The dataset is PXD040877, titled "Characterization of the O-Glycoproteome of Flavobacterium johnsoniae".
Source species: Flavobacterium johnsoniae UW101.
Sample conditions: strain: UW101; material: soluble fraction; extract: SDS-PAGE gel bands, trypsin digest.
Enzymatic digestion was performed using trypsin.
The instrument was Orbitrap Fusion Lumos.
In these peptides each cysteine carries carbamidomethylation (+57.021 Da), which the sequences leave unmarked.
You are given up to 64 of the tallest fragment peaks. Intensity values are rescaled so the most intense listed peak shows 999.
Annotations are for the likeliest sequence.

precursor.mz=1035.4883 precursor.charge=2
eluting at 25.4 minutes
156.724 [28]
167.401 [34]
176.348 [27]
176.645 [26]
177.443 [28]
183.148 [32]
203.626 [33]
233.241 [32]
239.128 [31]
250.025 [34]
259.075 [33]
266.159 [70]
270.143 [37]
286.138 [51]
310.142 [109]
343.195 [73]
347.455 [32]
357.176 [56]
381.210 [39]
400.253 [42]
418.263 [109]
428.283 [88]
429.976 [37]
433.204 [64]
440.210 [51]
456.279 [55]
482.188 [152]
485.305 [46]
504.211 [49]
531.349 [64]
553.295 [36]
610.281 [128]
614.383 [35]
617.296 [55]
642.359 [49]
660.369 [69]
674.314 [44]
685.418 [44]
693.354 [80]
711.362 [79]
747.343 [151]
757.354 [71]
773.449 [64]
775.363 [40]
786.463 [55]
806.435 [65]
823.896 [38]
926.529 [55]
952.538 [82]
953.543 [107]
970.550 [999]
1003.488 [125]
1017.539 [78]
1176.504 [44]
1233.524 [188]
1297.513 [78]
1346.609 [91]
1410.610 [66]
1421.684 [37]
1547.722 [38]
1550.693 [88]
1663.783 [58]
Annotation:
- int(DLG), 286.138
- y2, 310.142
- b3, 343.195
- a4, 428.283
- int(DLGF), 433.204
- b4, 456.279
- y4, 482.188
- y5, 610.281
- b6-H2O, 642.359
- b6, 660.369
- y6, 747.343
- b7, 773.449
- precursor-CH4SO^2, 1003.488
- y10-CH4SO, 1176.504
- y11-CH4SO, 1233.524
- y11, 1297.513
- y12-CH4SO, 1346.609
- y12, 1410.610
- y14-CH4SO, 1550.693
- y15-CH4SO, 1663.783
Best match: KVDLGFIGSCM[Oxidation]VHKGDM[Dioxidation]K
Chance of being right: 0.40
Observed mass: 2068.962 Da